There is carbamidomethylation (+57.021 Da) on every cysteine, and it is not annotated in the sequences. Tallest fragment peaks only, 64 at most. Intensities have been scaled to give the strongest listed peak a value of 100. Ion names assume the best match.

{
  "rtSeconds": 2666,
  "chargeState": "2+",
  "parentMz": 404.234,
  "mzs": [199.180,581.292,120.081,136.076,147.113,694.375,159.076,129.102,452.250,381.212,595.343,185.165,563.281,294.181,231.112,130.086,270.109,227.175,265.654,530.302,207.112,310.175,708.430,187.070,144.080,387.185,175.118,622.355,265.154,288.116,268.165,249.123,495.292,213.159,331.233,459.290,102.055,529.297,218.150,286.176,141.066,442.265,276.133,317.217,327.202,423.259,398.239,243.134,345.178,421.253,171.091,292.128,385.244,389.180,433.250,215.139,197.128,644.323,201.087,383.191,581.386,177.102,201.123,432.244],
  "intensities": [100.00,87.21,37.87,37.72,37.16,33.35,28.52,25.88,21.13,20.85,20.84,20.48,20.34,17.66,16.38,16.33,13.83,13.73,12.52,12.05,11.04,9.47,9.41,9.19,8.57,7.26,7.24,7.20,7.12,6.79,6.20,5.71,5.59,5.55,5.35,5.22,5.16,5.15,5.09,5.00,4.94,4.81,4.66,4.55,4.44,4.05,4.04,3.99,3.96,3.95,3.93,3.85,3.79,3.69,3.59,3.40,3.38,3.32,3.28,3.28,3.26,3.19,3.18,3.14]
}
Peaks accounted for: 102.055 imm. E | 120.081 imm. F | 129.102 y1-H2O | 130.086 y1-NH3 | 141.066 AS-H2O internal | 147.113 y1 | 159.076 AS internal | 199.180 a2 | 201.087 EA internal | 215.139 IE-CO internal | 227.175 b2 | 243.134 IE internal | 294.181 y2 | 381.212 y3 | 452.250 y4 | 563.281 y5-H2O | 581.292 y5 | 694.375 y6
Candidates:
1. LIEASFK, probability 99%
Modified residues: none; Matched intensity: 58%; Stretches of unproven order: none

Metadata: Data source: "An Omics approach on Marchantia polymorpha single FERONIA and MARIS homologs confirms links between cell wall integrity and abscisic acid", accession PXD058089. Sample source (organism): Marchantia polymorpha. Conditions of this sample: run type: fraction series; material: thallus with rhizoids; pooled conditions: Tak-1, Tak-2, Mpfer-1, Mpmri-1; extract: strong cation exchange fractionation; fraction: SCX fraction 5. enzyme=trypsin. MS instrument: Q Exactive Plus | fragmentation: HCD.